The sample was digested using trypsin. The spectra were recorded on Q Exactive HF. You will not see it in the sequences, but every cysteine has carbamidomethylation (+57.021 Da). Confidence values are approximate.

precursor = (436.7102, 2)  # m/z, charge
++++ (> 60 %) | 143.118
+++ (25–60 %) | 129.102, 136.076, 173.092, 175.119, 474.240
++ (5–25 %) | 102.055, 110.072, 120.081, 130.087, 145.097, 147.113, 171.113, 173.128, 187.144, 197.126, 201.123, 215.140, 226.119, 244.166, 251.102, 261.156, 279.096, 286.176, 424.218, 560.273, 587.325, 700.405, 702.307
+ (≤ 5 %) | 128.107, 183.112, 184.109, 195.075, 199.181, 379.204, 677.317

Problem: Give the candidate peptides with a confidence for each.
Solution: GIDYYNK (95%)

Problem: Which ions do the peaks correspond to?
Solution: 147.113: y1, 261.156: y2, 424.218: y3, 702.307: y5, 171.113: b2, 129.102: y1-H2O, 130.087: y1-NH3, 143.118: a2, 136.076: Imm-Y
Likely also present: TALLGGGQR (2+, m/z 436.75): 173.092: b2, 175.119: y1, 286.176: b3, 474.240: y5, 587.325: y6, 700.405: y7